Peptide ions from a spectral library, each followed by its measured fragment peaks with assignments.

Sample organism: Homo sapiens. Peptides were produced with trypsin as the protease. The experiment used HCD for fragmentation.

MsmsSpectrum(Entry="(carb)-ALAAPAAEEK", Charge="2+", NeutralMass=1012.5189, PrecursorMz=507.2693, peak_list=[(72.082,36.1),(74.061,10.1),(84.045,10.8,"immonium E-18"),(84.081,11.5,"immonium K-17"),(86.097,100.0,"immonium L/I"),(87.056,7.5,"a1"),(101.072,6.8),(102.055,14.0,"immonium E"),(110.072,12.3),(115.050,16.6,"b1"),(120.081,84.7),(129.102,21.8,"y1-18"),(130.087,9.3,"y1-17"),(136.076,9.4),(147.112,19.4,"y1"),(157.133,13.6,"internal LA-28"),(159.113,9.1),(169.097,6.6,"internal AP"),(173.092,10.5,"internal AE-28"),(175.119,5.9),(185.129,17.2,"internal LA"),(187.108,7.3),(200.139,13.7,"a2"),(201.086,9.9,"internal AE"),(201.123,7.4),(212.103,8.9),(215.103,6.0),(215.138,5.3),(219.148,8.7),(228.134,81.8,"b2"),(240.134,5.2,"internal AAP"),(256.166,11.5,"internal LAA"),(258.145,6.2,"y2-18"),(273.156,7.6),(276.156,5.7,"y2"),(291.656,13.0),(299.171,75.3,"b3"),(310.176,7.1),(322.667,14.0,"y6(2+)"),(330.178,12.3),(369.176,9.8,"internal PAAE"),(370.209,7.4,"b4"),(386.220,5.6),(433.230,5.5),(441.210,10.7),(459.218,18.4),(468.245,7.5),(476.237,6.6,"y4"),(498.219,10.0,"internal PAAEE"),(529.778,5.9),(552.278,5.7),(569.294,35.5),(582.302,6.0),(583.306,7.7),(634.375,6.1),(644.325,92.6,"y6"),(649.336,5.9),(668.361,16.9),(680.336,5.7),(715.362,45.6,"y7"),(767.367,17.7),(786.397,49.9,"y8"),(815.429,11.9),(899.476,6.1,"y9")])
Estimated confidence: 99%

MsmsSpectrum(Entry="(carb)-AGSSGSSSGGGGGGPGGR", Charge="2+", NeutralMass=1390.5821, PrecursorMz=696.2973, peak_list=[(115.039,15.9),(115.050,19.7,"b1"),(136.076,6.6),(145.050,6.9),(145.061,9.5,"internal GS"),(147.113,8.9),(172.072,22.4,"b2"),(175.060,70.4),(175.119,23.9,"y1"),(185.127,16.7),(204.086,8.7),(214.082,7.0),(231.109,20.9,"a3"),(241.093,23.7,"b3-18"),(242.149,8.3),(259.104,50.1,"b3"),(272.172,6.6),(282.180,17.0),(285.119,8.2),(294.141,7.7),(328.125,43.6,"b4-18"),(355.074,6.6),(358.135,6.6),(359.156,6.7),(376.183,7.8),(385.147,37.7,"b5-18"),(386.215,25.2,"y4"),(403.158,8.3,"b5"),(409.150,6.8),(443.237,19.2,"y5"),(472.181,6.9,"b6-18"),(490.191,15.0,"b6"),(490.224,11.2),(500.255,26.5,"y6"),(510.133,7.6),(510.255,7.7),(549.238,8.4),(557.278,28.2,"y7"),(558.245,14.7,"y15-18(2+)"),(567.751,16.0),(614.300,23.4,"y8"),(616.320,7.8),(617.292,7.9),(621.270,17.0),(630.275,6.8,"y17-18(2+)"),(639.176,7.4),(639.276,42.8,"y17(2+)"),(652.343,7.2),(653.288,57.4),(653.326,9.5),(656.785,18.3),(665.792,7.0),(671.322,37.6,"y9"),(675.295,19.0),(678.272,17.3),(678.325,6.6),(679.260,38.6),(728.344,100.0,"y10"),(788.310,19.7),(815.375,77.9,"y11"),(902.409,71.1,"y12"),(989.438,38.2,"y13"),(1046.464,54.4,"y14"),(1133.494,23.3,"y15")])
Estimated confidence: 99%